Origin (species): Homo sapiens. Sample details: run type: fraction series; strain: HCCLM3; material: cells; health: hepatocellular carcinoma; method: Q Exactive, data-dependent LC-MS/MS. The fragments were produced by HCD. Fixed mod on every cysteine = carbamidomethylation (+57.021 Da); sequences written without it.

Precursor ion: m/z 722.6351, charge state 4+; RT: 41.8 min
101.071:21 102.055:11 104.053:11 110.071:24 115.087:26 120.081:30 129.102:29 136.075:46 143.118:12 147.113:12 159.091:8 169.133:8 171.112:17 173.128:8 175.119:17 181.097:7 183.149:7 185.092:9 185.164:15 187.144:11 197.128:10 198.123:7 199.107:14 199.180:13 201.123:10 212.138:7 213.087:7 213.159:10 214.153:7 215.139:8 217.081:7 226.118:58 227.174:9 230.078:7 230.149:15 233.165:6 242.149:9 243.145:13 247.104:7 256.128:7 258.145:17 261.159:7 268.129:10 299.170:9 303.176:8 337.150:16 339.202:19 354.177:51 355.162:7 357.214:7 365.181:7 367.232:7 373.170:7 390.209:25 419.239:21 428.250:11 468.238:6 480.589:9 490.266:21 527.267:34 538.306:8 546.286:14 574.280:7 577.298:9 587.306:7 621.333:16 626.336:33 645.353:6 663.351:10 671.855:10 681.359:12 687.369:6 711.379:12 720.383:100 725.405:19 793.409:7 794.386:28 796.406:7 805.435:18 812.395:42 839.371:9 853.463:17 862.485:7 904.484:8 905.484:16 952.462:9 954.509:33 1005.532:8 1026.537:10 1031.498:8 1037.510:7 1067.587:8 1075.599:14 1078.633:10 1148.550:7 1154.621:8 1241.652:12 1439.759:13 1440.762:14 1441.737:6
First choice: QPIPASSMPQQIGIPTSSLTQVVHSAGR
Confidence in the match: 0.98
Molecular formula: C124H207N37O40S
Theoretical neutral mass: 2886.5022 Da
Precursor error: +3.2 ppm
Intensity explained: 60%
Protein match: Serine/threonine-protein kinase WNK1 (WNK1, Q9H4A3)
Position in protein: 1229-1256
Precursor neutral mass: 2886.511 Da
What each peak is: 101.071: a_1, 104.053: immonium M, 110.071: immonium H, 143.118: internal-IG-CO, 171.112: internal-IG, 173.128: internal-SL-CO, 175.119: y_1, 181.097: internal-PT-H2O, 187.144: internal-LT-CO, 197.128: internal-LT-H2O, 198.123: a_2, 199.107: internal-PT, 201.123: internal-SL, 214.153: internal-QI-CO, 215.139: internal-LT, 226.118: b_2, 242.149: internal-QI, 256.128: internal-PAS, 299.170: internal-QIG, 303.176: y_3, 339.202: b_3, 354.177: internal-PQQ, 373.170: internal-PTSS, 390.209: y_4, 428.250: internal-TQVV, 480.589: y_14 3+, 490.266: b_5-NH3, 527.267: y_5, 577.298: b_6-NH3, 587.306: internal-PTSSLT, 621.333: y_12 2+, 626.336: y_6, 663.351: b_7-H2O, 671.855: y_13 2+, 681.359: b_7, 711.379: y_14-H2O 2+, 720.383: y_14 2+, 725.405: y_7, 794.386: b_8-H2O, 805.435: y_16 2+, 812.395: b_8, 853.463: y_8, 954.509: y_9, 1037.510: b_10, 1067.587: y_10, 1154.621: y_11, 1241.652: y_12, 1439.759: y_14, 1440.762: y_14 M+1